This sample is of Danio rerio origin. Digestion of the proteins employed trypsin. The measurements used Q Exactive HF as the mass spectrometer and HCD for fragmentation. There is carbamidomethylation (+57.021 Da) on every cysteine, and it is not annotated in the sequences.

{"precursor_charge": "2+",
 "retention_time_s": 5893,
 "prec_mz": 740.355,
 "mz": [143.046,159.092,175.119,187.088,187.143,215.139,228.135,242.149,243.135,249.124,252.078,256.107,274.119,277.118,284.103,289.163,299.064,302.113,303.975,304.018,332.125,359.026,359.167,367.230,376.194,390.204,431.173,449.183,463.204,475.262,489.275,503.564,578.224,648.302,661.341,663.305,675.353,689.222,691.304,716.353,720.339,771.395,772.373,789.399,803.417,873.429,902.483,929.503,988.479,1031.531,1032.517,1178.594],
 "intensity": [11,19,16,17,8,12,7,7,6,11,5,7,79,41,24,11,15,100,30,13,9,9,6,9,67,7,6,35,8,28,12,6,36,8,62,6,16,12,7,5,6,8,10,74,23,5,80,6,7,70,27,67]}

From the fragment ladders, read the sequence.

The precursor has m/z 740.355 and charge 2+, which gives a neutral mass of 1478.695 Da.

With water plus a proton (19.018) as the starting point, the y ladder from the C-terminus reads:
y1 175.119: +156.101 = R
y2 289.163: +114.044 = N
y3 376.194: +87.031 = S
y4 475.262: +99.068 = V
y5 661.341: +186.079 = W
y6 789.399: +128.058 = Q
y7 902.483: +113.084 = L/I
y8 1031.531: +129.048 = E
y9 1178.594: +147.063 = F
Intact peptide (MH+) less the final y ion: 301.11 = a gap that could be D + W

b series, read from the N-terminus, beginning at a proton (1.007):
b2 302.113: +301.106 = a gap that could be D + W
b3 449.183: +147.070 = F
b4 578.224: +129.041 = E
b5 691.304: +113.080 = L/I

These steps get as far as (301.106 Da)FELQWVSNR, leaving the gaps open. L is written for L/I.

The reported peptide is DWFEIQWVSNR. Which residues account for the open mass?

The gap of 301.106 is DW, calculated 301.106.
Total: 1478.694 Da calculated, 1478.695 Da from the precursor.

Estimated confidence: 0.99
Matched peaks: 159.092 = imm. W, 175.119 = y1, 215.139 = internal EI-CO, 242.149 = internal IQ, 243.135 = internal EI, 249.124 = internal FE-CO, 274.119 = a2, 277.118 = internal FE, 284.103 = b2-H2O, 289.163 = y2, 302.113 = b2, 359.167 = y3-NH3, 376.194 = y3, 390.204 = internal FEI, 431.173 = b3-H2O, 449.183 = b3, 475.262 = y4, 578.224 = b4, 661.341 = y5, 691.304 = b5, 771.395 = y6-H2O, 772.373 = y6-NH3, 789.399 = y6, 902.483 = y7, 1031.531 = y8, 1178.594 = y9